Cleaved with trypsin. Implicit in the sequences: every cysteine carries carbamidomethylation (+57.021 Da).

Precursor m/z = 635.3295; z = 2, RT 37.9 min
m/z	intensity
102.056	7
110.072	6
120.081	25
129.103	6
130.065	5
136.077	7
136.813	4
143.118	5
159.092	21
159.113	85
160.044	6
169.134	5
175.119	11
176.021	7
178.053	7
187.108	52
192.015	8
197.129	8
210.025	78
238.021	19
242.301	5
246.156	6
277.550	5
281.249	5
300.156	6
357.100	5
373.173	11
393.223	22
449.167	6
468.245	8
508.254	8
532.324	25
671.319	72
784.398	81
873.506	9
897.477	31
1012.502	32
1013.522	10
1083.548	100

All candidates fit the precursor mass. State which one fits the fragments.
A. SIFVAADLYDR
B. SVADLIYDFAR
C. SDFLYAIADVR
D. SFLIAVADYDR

Candidate B: SVADLIYDFAR. The b and y ion matches total 1 for A, 11 for B, 1 for C and 1 for D.

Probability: 0.99
Matched peaks:
120.08: imm F
136.08: imm Y
159.11: a(2)
175.12: y(1)
187.11: b(2)
246.16: y(2)
300.16: ADL internal
373.17: b(4)
393.22: y(3)
468.25: b(5)-H2O
508.25: y(4)
671.32: y(5)
784.40: y(6)
897.48: y(7)
1012.50: y(8)
1083.55: y(9)